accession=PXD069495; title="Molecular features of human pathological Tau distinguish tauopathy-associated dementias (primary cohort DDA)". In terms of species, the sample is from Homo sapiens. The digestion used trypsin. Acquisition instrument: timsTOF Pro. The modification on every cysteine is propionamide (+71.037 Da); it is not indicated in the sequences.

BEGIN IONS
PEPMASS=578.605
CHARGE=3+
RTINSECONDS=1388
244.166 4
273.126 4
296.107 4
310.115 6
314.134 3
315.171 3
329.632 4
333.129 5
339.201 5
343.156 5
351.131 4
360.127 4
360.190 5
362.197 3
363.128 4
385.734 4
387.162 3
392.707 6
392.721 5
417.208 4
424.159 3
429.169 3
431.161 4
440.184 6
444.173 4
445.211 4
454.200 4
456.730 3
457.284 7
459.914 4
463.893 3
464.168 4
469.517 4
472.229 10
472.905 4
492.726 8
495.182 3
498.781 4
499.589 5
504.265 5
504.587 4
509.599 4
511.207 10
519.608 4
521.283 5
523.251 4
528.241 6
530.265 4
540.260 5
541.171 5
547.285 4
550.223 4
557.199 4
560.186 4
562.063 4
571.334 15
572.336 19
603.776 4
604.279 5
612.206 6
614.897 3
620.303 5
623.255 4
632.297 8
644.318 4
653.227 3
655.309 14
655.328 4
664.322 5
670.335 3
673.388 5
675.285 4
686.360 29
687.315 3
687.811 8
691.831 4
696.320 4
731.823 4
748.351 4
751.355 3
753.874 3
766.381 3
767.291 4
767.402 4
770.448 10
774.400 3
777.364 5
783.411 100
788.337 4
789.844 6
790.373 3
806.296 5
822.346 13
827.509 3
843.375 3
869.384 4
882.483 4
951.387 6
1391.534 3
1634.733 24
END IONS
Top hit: VGDAQGM[Oxidation]FEPDGGGRPK, 0.99
Modifications: oxidation on M7
Elemental formula: C72H112N22O26S
Intensity explained: 43%
Cleavages seen: 11 of 16
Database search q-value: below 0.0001
Protein match: Sodium/calcium exchanger 2 (SLC8A2, Q9UPR5)
Position in protein: 487-503
Order not shown by the fragments: G2-A4, G14-R15, P16-K17
Labelled peaks: {"y8": 783.411, "y7": 686.360, "y16": 1634.733, "y6": 571.334, "b8": 822.346, "b6-17": 511.207, "y13-17^2": 687.811, "y12^2": 632.297, "y4": 457.284, "b6": 528.241, "b9": 951.387, "b4": 343.156, "y13-64^2": 664.322, "y11^2 iso1": 604.279, "y10^2": 530.265, "b5-17": 454.200, "y2": 244.166, "y13^2": 696.320, "b7": 675.285, "y11^2": 603.776, "y8-17": 766.381, "y9^2": 456.730, "y13-18^2": 687.315}